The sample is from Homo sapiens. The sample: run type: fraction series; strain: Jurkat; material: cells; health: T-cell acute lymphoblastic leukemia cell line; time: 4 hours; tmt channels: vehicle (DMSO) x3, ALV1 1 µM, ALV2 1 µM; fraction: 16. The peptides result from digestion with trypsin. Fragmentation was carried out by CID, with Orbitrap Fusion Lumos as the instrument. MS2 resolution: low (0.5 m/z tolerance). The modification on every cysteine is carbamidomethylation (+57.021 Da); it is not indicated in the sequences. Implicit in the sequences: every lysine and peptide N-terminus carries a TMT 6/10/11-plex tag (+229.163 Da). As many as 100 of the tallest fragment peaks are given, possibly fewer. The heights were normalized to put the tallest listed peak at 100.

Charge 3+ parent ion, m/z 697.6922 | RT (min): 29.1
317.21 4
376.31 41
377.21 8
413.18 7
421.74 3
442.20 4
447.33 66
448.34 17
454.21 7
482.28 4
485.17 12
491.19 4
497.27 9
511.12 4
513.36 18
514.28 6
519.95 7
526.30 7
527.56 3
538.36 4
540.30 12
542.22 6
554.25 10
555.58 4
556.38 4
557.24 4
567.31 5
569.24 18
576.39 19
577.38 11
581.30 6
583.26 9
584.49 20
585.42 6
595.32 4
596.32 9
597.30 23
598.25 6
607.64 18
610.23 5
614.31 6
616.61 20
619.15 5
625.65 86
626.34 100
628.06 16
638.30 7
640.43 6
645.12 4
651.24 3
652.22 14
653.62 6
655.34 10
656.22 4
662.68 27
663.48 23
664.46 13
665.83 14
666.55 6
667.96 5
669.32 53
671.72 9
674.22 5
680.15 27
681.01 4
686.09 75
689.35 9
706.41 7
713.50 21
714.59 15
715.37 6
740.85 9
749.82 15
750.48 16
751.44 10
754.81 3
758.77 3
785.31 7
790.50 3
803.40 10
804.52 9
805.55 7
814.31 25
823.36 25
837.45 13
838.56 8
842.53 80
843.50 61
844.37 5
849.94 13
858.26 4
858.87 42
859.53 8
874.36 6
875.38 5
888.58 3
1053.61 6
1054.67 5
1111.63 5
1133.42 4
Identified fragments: y1 +K = 376.31; y2 +A = 447.33; y3 +E = 576.39; y4 +S = 663.48; y5 +S = 750.48; y6 +S = 837.45; y9(2+) +GGS = 519.95; y12(2+) +PGG = 625.65; b1 +S = 317.21; b3 +PV = 513.36; b5 +AE = 713.50; b6 +E = 842.53; b9 +PGG = 1053.61; b12(2+) +GGS = 628.06; b13(2+) +S = 671.72; b17(2+) = 858.87; b4 or b11(2+) = 584.49; y1 M+1 = 377.21; y2 M+1 = 448.34; b3 M+1 = 514.28; y4 M+1 = 664.46; y5 M+1 = 751.44; y6 M+1 = 838.56
Best match: SPVAEEPGGGGSSSSEAK
ID confidence: 99%
Elemental formula: C81[13C]8H145N21[15N]2O34; Calculated mass: 2090.0533 Da; Bond coverage: 11 of 17; Neutral mass: 2090.055 Da; Residues whose order the peaks leave open: P2-V3, A4-E5, P7-G9, G10-S12